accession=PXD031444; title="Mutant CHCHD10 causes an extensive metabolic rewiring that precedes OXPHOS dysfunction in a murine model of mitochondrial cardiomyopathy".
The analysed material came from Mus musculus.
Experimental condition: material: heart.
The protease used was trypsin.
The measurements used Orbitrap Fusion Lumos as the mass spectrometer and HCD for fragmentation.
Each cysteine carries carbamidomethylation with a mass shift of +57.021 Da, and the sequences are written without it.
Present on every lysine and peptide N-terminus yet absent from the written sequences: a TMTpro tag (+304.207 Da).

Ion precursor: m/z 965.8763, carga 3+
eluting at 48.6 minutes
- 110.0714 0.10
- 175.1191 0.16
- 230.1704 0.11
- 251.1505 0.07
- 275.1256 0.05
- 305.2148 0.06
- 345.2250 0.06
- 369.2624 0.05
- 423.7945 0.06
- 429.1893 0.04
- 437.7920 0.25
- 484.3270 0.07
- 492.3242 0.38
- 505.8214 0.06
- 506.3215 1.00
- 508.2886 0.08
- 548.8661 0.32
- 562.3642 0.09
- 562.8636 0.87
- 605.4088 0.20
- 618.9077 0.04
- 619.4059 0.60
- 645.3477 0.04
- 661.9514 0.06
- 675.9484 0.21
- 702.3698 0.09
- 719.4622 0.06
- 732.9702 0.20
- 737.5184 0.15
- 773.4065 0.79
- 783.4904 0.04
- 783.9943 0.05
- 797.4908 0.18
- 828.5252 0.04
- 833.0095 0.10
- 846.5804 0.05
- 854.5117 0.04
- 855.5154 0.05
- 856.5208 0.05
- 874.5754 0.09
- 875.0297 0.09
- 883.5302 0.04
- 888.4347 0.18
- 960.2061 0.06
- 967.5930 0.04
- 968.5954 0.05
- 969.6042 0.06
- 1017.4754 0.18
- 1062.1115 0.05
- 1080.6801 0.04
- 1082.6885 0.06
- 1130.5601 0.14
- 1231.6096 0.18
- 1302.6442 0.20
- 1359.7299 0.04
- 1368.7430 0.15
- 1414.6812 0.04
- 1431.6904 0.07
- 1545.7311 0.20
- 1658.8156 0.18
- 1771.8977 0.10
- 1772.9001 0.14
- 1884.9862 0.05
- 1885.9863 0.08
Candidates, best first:
1. KHHLIINEATLEDAGHYAVR: firm
Chemical formula: C117[13C]14H209N33[15N]4O36 | Theoretical neutral mass: 2894.6012 Da | Error: +2.0 ppm | Explained intensity: 76% | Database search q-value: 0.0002 | Source protein: Myosin-binding protein C, cardiac-type (Mybpc3, O70468) | Protein's organism: Mus musculus | Order taken from the database: A18-V19
Assigned peaks: 506.3215 is b(3)(2+); 562.8636 is b(4)(2+); 773.4065 is y(7); 619.4059 is b(5)(2+); 437.7920 is b(2)(2+); 675.9484 is b(6)(2+); 1545.7311 is y(14); 1302.6442 is y(12); 732.9702 is b(7)(2+); 797.4908 is b(8)(2+); 1658.8156 is y(15); 888.4347 is y(8); 1017.4754 is y(9); 1231.6096 is y(11); 175.1191 is y(1); 737.5184 is b(1); 1130.5601 is y(10); 1772.9001 is y(16) M+1; 1771.8977 is y(16); 110.0714 is immonium H; 833.0095 is b(9)(2+); 702.3698 is y(6); 874.5754 is b(2); 1885.9863 is y(17) M+1; 508.2886 is y(4); 1431.6904 is y(13); 251.1505 is HL internal; 345.2250 is y(3); 305.2148 is cleaved tag; 960.2061 is p-NH3(3+); 846.5804 is a(2); 369.2624 is b(1)(2+); 1884.9862 is y(17); 1062.1115 is b(13)(2+); 275.1256 is HH internal; 645.3477 is y(5); 429.1893 is AGHY internal; 883.5302 is b(10)(2+)